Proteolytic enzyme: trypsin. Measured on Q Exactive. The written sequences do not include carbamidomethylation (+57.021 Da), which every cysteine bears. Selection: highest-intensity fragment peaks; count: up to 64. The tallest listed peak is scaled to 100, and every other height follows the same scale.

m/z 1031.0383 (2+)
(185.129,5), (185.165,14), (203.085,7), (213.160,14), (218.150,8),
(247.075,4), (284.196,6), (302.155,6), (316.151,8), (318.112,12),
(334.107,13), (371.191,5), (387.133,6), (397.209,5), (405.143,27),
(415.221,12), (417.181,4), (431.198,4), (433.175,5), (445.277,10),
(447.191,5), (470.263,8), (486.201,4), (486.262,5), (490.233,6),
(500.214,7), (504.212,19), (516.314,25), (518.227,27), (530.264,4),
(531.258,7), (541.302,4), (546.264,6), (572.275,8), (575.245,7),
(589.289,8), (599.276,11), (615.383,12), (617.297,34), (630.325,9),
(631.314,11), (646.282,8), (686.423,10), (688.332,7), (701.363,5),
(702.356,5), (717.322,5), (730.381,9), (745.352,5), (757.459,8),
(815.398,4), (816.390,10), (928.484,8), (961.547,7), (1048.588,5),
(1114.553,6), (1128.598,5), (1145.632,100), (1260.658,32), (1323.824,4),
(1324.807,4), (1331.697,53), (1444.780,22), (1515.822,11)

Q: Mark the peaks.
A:
y2 +AK	218.150
y4 +NI	445.277
y5 +A	516.314
y6 +V	615.383
y7 +A	686.423
y8 +A	757.459
y10 +GF	961.547
y11 +S	1048.588
y12 +P	1145.632
y13 +D	1260.658
y14 +A	1331.697
y15 +I	1444.780
y16 +A	1515.822
b2 +VL	213.160
b4 +SD	415.221
b5 +M	546.264
b6 +A	617.297
b7 +I	730.381
y12-NH3	1128.598
b4-H2O	397.209
a2	185.165
internal AI	185.129
internal MA	203.085
internal DM	247.075
internal LSD	316.151
internal DMA	318.112
internal SDM	334.107
internal AIAD	371.191
internal SDMA	405.143
internal DMAI	431.198
internal LSDM	447.191
internal PSGFAA	531.258

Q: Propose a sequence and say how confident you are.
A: VLSDMAIADPSGFAAVANIAK (prob. 0.99)

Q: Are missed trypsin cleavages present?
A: Zero missed sites.

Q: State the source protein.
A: Large ribosomal subunit protein bL20 (rplT, Q1D6E1), residues 93 to 113.